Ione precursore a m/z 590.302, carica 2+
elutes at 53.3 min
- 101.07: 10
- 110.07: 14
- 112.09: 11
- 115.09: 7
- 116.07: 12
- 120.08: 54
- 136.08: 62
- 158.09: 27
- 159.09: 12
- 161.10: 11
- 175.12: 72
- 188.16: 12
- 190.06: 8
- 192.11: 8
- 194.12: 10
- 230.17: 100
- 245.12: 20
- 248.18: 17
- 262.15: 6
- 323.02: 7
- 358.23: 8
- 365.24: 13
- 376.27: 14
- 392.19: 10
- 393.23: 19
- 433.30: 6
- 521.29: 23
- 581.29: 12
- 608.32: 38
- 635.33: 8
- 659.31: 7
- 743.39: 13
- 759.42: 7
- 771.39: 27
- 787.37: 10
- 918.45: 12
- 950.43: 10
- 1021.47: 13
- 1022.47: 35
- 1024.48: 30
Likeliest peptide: [+229.1629]-YQSYFSR
Est. probability: 0.99
Protein match: Deubiquitinase MYSM1 (Mysm1, Q69Z66)
Location: 667-673
Taxon: Mus musculus
Order not shown by the fragments: none
Interpreted peaks: {"whole tag": 230.17, "y1": 175.12, "immonium Y": 136.08, "immonium F": 120.08, "b3": 608.32, "y1-17": 158.09, "b4": 771.39, "b2": 521.29, "y2-17": 245.12, "b1": 393.23, "a1": 365.24, "a4": 743.39, "b5": 918.45, "precursor-18^2": 581.29, "immonium R-17": 112.09, "y6": 787.37, "immonium Q": 101.07, "y3-17": 392.19, "y5": 659.31, "y2": 262.15}

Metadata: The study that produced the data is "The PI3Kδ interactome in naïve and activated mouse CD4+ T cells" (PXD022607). Sample source (organism): Mus musculus. Conditions of this sample: material: CD4+ T cell blasts; extract: streptavidin affinity purification; mixed: p110δ-AviTag vs control pull-down, unstimulated vs TCR-stimulated. Digest: trypsin. Recorded with HCD fragmentation (instrument: Q Exactive Plus).